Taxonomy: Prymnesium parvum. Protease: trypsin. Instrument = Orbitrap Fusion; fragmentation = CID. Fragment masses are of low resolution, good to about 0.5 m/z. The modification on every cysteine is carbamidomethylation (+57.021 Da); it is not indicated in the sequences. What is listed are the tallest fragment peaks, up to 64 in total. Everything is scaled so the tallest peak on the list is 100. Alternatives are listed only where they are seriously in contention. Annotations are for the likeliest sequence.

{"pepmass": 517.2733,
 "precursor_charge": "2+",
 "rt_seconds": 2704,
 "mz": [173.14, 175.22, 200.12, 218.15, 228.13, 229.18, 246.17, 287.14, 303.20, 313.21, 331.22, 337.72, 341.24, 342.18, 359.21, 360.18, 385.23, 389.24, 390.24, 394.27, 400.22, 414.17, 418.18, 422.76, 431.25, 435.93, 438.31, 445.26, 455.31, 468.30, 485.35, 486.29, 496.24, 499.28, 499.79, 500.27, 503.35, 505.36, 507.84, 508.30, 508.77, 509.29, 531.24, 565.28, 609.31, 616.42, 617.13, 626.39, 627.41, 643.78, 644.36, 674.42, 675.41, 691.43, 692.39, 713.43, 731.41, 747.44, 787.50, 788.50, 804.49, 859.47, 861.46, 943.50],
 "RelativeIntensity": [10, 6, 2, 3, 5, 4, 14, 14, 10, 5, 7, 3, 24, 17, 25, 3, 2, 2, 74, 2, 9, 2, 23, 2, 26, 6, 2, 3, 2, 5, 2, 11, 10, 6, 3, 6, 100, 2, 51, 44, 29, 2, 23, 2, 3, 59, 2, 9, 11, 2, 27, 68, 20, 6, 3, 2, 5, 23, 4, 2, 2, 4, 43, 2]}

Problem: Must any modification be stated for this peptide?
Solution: No modifications to list.

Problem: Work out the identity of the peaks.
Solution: 175.22 = y1; 303.20 = y2; 390.24 = y3; 503.35 = y4; 616.42 = y5; 747.44 = y6; 861.46 = y7; 431.25 = y7(2+); 173.14 = b2; 287.14 = b3; 418.18 = b4; 531.24 = b5; 644.36 = b6; 731.41 = b7; 859.47 = b8; 486.29 = y4-NH3; 400.22 = b4-H2O; 626.39 = b6-H2O; 627.41 = b6-NH3; 713.43 = b7-H2O; 507.84 = parent-H2O(2+)

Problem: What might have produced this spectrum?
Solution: TANMILSQR (prob. 99%)

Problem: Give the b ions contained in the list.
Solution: b2, b3, b4, b5, b6, b7 and b8.